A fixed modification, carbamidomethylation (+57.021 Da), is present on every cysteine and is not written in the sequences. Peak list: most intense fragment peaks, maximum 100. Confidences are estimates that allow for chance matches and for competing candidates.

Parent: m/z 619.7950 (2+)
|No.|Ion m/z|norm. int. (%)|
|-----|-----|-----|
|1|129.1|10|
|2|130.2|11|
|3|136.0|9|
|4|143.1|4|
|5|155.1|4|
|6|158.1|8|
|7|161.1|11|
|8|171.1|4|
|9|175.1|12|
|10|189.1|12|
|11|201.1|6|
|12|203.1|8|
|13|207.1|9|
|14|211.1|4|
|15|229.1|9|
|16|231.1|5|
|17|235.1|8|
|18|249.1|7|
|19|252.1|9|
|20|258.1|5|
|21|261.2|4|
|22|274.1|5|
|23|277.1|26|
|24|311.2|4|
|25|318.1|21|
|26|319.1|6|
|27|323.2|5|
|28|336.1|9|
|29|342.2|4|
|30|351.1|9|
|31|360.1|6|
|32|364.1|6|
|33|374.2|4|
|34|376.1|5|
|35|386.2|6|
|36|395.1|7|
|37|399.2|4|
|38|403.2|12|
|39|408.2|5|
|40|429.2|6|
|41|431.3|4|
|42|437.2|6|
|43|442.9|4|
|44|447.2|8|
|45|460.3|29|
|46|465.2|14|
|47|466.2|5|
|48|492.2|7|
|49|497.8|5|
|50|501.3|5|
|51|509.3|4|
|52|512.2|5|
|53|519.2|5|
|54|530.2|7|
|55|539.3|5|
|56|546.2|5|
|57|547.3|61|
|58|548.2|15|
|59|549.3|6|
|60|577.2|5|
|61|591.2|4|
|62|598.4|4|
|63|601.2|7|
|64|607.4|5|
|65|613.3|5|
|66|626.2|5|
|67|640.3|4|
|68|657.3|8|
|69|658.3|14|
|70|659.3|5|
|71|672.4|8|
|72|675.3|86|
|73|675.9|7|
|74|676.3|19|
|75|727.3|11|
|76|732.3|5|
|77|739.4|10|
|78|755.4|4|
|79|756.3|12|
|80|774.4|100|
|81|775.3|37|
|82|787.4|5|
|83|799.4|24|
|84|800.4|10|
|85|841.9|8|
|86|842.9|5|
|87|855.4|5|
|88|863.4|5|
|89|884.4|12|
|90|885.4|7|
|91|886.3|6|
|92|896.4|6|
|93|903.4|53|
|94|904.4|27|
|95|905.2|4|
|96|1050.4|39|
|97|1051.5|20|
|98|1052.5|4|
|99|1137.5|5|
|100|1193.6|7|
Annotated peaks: 175.1 [y(1)+], 403.2 [y(3)+], 460.3 [y(4)+], 547.3 [y(5)+], 675.3 [y(6)+], 774.4 [y(7)+], 903.4 [y(8)+], 1050.4 [y(9)+], 1137.5 [y(10)+], 189.1 [b(2)+], 336.1 [b(3)+], 465.2 [b(4)+], 158.1 [y(1)-NH3+], 386.2 [y(3)-NH3+], 530.2 [y(5)-NH3+], 657.3 [y(6)-H2O+], 658.3 [y(6)-NH3+], 756.3 [y(7)-H2O+], 171.1 [b(2)-H2O+], 318.1 [b(3)-H2O+], 447.2 [b(4)-H2O+], 546.2 [b(5)-H2O+], 161.1 [a(2)+], 437.2 [a(4)+], 466.2 [b(4)+ iso1], 548.2 [y(5)+ iso1], 659.3 [y(6)-NH3+ iso1], 775.3 [y(7)+ iso1], 904.4 [y(8)+ iso1], 1051.5 [y(9)+ iso1]
Best hit: TSFEVQSGPMR (confidence 0.99)
PTMs: none
Formula: C52H83N15O18S
Calculated mass: 1237.5761 Da
Precursor mass error: -0.5 ppm
Matched intensity: 58%
Cleavages seen: 9 of 10

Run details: Taxon: Trichodesmium erythraeum IMS101. Sample conditions: strain: IMS101. The digest was prepared with trypsin. Instrument of acquisition: Orbitrap Fusion. MS2 resolution: low (0.5 m/z tolerance).